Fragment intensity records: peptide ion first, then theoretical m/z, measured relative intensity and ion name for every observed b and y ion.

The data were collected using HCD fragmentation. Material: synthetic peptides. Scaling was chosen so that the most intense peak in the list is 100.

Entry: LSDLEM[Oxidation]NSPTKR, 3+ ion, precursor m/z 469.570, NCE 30
175.1190 : 14.5% (y1)
201.1234 : 36.3% (b2)
251.1608 : 1.4% (y4++)
294.6768 : 0.5% (y5++)
303.2139 : 2.7% (y2)
316.1503 : 15.1% (b3)
351.6983 : 1.9% (y6++)
404.2616 : 2.4% (y3)
425.2160 : 17.7% (y7++)
489.7373 : 27.7% (y8++)
501.3144 : 36.5% (y4)
546.2793 : 37.5% (y9++)
558.2770 : 1.1% (b5)
588.3464 : 18.5% (y5)
603.7928 : 52.1% (y10++)
647.3088 : 100.0% (y11++)
702.3893 : 25.0% (y6)
849.4247 : 17.3% (y7)
978.4673 : 9.6% (y8)
1091.5514 : 1.0% (y9)

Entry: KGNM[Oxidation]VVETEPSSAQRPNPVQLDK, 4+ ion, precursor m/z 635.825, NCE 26
147.1128 : 2.1% (y1)
323.1731 : 3.2% (b6++)
375.2238 : 1.9% (y3)
387.6944 : 1.4% (b7++)
438.2182 : 1.9% (b8++)
447.2020 : 2.0% (b4)
502.7395 : 1.5% (b9++)
512.9425 : 56.9% (y14+++)
546.2704 : 6.4% (b5)
597.8331 : 1.4% (y10++)
633.3517 : 3.4% (y11++)
645.3389 : 12.4% (b6)
676.8677 : 9.7% (y12++)
720.3837 : 14.0% (y13++)
768.9101 : 100.0% (y14++)
774.3815 : 9.9% (b7)
833.4314 : 3.2% (y15++)
875.4291 : 8.1% (b8)
883.9552 : 3.4% (y16++)
948.4765 : 2.1% (y17++)
1004.4717 : 18.9% (b9)

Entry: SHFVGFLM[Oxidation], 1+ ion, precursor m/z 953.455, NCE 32
166.0532 : 11.1% (y1)
225.0982 : 63.3% (b2)
279.1373 : 20.3% (y2)
372.1666 : 100.0% (b3)
426.2057 : 3.0% (y3)
471.2350 : 17.6% (b4)
483.2272 : 3.5% (y4)
528.2565 : 20.0% (b5)
582.2956 : 3.7% (y5)
675.3250 : 22.5% (b6)
729.3640 : 2.1% (y6)
788.4090 : 7.9% (b7)
866.4229 : 0.8% (y7)

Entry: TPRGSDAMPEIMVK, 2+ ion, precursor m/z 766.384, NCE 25
147.1128 : 69.2% (y1)
246.1812 : 72.0% (y2)
377.2217 : 44.4% (y3)
490.3058 : 34.9% (y4)
521.7347 : 49.6% (b10++)
578.2768 : 100.0% (b11++)
614.2892 : 56.3% (b6)
643.7970 : 68.4% (b12++)
685.3264 : 22.6% (b7)
693.3312 : 17.8% (b13++)
716.4011 : 32.4% (y6)
816.3669 : 62.7% (b8)
918.4787 : 49.0% (y8)
1042.4623 : 82.6% (b10)
1155.5463 : 47.2% (b11)
1286.5868 : 59.7% (b12)
1385.6552 : 24.1% (b13)

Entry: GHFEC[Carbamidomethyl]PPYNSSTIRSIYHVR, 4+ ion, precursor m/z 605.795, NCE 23
175.1190 : 1.4% (y1)
195.0876 : 2.9% (b2)
316.1183 : 2.6% (b5++)
364.6447 : 24.8% (b6++)
413.1711 : 34.4% (b7++)
478.2600 : 2.0% (y12+++)
494.7027 : 12.1% (b8++)
551.7242 : 3.0% (b9++)
572.8329 : 3.3% (y9++)
595.2402 : 2.7% (b10++)
597.3163 : 56.1% (y15+++)
616.3489 : 15.0% (y10++)
631.2293 : 49.8% (b5)
650.6599 : 2.6% (y16+++)
659.8649 : 34.3% (y11++)
716.8864 : 100.0% (y12++)
728.2820 : 15.8% (b6)
798.4181 : 28.6% (y13++)
846.9445 : 27.9% (y14++)
895.4708 : 5.9% (y15++)

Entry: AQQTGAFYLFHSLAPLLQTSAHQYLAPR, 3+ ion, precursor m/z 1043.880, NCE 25
175.1190 : 0.3% (y1)
200.1030 : 1.9% (b2)
272.1717 : 1.1% (y2)
328.1616 : 1.4% (b3)
343.2088 : 1.2% (y3)
429.2092 : 1.0% (b4)
557.2678 : 0.6% (b6)
572.2989 : 0.5% (y10++)
619.3562 : 0.5% (y5)
636.3282 : 0.4% (y11++)
692.8702 : 0.4% (y12++)
704.3362 : 0.5% (b7)
747.4148 : 0.9% (y6)
797.9387 : 4.2% (y14++)
833.4572 : 1.7% (y15++)
867.3995 : 0.6% (b8)
873.4541 : 0.6% (b16++)
884.4737 : 1.4% (y7)
889.9992 : 0.5% (y16++)
929.9962 : 1.0% (b17++)
933.5153 : 2.3% (y17++)
955.5108 : 1.3% (y8)
1002.0447 : 3.2% (y18++)
1042.5428 : 1.3% (y9)
1044.5493 : 100.0% (b19++)
1075.5789 : 3.4% (y19++)
1132.1210 : 2.7% (y20++)
1143.5906 : 1.5% (y10)
1213.6526 : 3.1% (y21++)
1264.6110 : 1.1% (b11)
1271.6492 : 2.1% (y11)
1287.1868 : 3.9% (y22++)
1322.7053 : 1.2% (y23++)
1351.2161 : 2.5% (y24++)
1384.7332 : 0.4% (y12)
1394.2163 : 1.3% (b25++)
1401.7400 : 3.3% (y25++)
1429.7349 : 1.0% (b26++)
1464.7271 : 0.6% (b13)
1535.7642 : 1.6% (b14)

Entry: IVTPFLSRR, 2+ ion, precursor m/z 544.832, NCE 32
175.1190 : 60.3% (y1)
213.1598 : 71.0% (b2)
314.2074 : 15.6% (b3)
331.2201 : 1.6% (y2)
339.7059 : 1.3% (y5++)
388.2323 : 100.0% (y6++)
418.2521 : 6.4% (y3)
438.7561 : 86.3% (y7++)
488.2903 : 26.6% (y8++)
678.4045 : 5.4% (y5)
758.4447 : 26.2% (b7)
775.4573 : 46.7% (y6)
876.5050 : 22.8% (y7)
975.5734 : 2.8% (y8)

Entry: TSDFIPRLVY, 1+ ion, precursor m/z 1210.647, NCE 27
304.1139 : 1.6% (b3)
451.1823 : 3.8% (b4)
564.2664 : 3.6% (b5)
647.3875 : 14.6% (y5)
760.4716 : 2.9% (y6)
817.4203 : 9.2% (b7)
907.5400 : 100.0% (y7)
930.5043 : 4.0% (b8)
1022.5670 : 4.6% (y8)
1029.5728 : 15.8% (b9)

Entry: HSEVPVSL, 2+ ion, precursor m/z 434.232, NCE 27
110.0706 : 15.8% (Imm-H)
132.1019 : 34.3% (y1)
219.1339 : 71.6% (y2)
225.0982 : 10.9% (b2)
275.6346 : 11.9% (b5++)
354.1408 : 16.2% (b3)
368.6848 : 3.0% (b7++)
415.2551 : 2.1% (y4)
453.2092 : 100.0% (b4)
550.2620 : 12.7% (b5)
649.3304 : 38.0% (b6)
736.3624 : 9.0% (b7)

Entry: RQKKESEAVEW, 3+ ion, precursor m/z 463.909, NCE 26
205.0972 : 30.6% (y1)
271.1821 : 0.2% (b4++)
285.1670 : 0.7% (b2)
334.1397 : 2.5% (y2)
335.7034 : 0.2% (b5++)
379.2194 : 0.3% (b6++)
413.2619 : 1.3% (b3)
443.7407 : 2.2% (b7++)
479.2592 : 16.9% (b8++)
528.7935 : 59.0% (b9++)
541.3569 : 0.8% (b4)
593.3148 : 100.0% (b10++)
670.3995 : 0.9% (b5)
757.4315 : 0.3% (b6)
886.4741 : 0.9% (b7)
957.5112 : 0.9% (b8)

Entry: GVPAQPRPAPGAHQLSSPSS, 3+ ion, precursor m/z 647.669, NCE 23
106.0499 : 4.9% (y1)
157.0972 : 4.4% (b2)
193.0819 : 4.4% (y2)
290.1347 : 100.0% (y3)
353.7034 : 22.4% (b7++)
377.1667 : 14.8% (y4)
402.2298 : 7.2% (b8++)
437.7483 : 7.5% (b9++)
464.1987 : 3.2% (y5)
486.2747 : 1.2% (b10++)
534.2595 : 30.3% (y11++)
577.2828 : 2.2% (y6)
618.3044 : 1.9% (y13++)
618.8334 : 3.1% (b13++)
682.8627 : 13.5% (b14++)
705.3414 : 1.6% (y7)
739.4048 : 31.7% (b15++)
744.8813 : 0.8% (y15++)
782.9208 : 31.3% (b16++)
803.4523 : 2.2% (b8)
808.9106 : 28.2% (y16++)
826.4368 : 91.9% (b17++)
842.4003 : 1.5% (y8)
874.4894 : 28.6% (b9)
874.9632 : 1.4% (b18++)
892.9556 : 2.0% (y18++)
913.4374 : 1.1% (y9)
918.4792 : 23.9% (b19++)
970.4589 : 2.0% (y10)
1067.5116 : 36.9% (y11)
1099.6007 : 1.3% (b12)
1138.5487 : 3.4% (y12)
1235.6014 : 18.4% (y13)